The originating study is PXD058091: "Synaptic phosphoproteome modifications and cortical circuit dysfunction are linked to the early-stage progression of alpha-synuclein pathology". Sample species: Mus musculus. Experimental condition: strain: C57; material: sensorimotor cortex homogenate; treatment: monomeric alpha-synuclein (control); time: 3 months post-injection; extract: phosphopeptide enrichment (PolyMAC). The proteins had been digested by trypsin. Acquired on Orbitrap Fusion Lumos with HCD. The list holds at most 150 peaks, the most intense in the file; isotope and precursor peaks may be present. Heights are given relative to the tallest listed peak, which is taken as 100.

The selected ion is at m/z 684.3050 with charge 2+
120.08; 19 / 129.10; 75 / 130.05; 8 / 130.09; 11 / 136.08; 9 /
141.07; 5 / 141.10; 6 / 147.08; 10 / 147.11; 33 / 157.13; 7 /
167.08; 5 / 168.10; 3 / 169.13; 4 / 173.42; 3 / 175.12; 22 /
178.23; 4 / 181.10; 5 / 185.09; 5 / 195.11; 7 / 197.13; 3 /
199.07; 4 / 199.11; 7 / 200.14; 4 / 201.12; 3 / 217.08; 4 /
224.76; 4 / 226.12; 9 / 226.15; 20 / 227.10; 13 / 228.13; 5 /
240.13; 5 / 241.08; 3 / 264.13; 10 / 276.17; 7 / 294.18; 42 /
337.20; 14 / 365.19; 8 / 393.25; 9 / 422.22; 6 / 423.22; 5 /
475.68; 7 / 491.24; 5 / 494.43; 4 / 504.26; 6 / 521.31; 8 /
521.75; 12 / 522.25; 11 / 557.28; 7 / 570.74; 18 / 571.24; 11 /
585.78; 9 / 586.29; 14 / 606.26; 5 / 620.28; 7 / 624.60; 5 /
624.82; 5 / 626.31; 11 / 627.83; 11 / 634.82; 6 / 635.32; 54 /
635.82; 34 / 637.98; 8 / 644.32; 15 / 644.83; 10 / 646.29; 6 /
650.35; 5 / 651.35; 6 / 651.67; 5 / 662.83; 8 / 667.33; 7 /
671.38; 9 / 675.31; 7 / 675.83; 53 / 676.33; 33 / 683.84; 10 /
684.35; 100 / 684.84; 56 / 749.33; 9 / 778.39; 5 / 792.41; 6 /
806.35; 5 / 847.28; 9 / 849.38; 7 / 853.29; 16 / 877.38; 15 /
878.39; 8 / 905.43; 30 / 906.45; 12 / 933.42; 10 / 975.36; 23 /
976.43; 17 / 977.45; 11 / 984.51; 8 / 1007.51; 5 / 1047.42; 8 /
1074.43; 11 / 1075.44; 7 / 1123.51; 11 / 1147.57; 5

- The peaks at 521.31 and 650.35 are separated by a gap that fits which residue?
  Gap: 129.04 | Match: glutamate (E) | Residue mass: 129.04

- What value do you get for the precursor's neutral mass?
  Result 1366.595 Da; calc: (m/z − 1.00728) × 2.

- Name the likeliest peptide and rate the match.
  VGAHGS(+79.97)EEGAVFK
Match confidence: secure, 99%

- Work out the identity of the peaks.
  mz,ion
120.08,Imm-F
129.10,a2
130.09,y1-NH3
147.11,y1
200.14,a3
228.13,b3
276.17,y2-H2O
294.18,y2
337.20,a4
365.19,b4
393.25,y3
422.22,b5
491.24,b6-H3PO4
521.31,y5
521.75,y10-H3PO4^2
522.25,y10-H3PO4^2 13C
570.74,y10^2
571.24,y10^2 13C
585.78,y12-H3PO4^2
606.26,y11^2
620.28,b7-H3PO4
635.32,parent-H3PO4^2
635.82,parent-H3PO4^2 13C
650.35,y6
877.38,b10-H3PO4
878.39,b10-H3PO4 13C
905.43,y9-H3PO4
975.36,b10
1074.43,b11
1075.44,b11 13C
1123.51,b12-H3PO4

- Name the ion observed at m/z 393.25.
  The peak at m/z 393.25 belongs to y3, i.e. the last 3 residues (VFK), charge 1+.

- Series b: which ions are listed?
  b3, b4, b5, b10 and b11.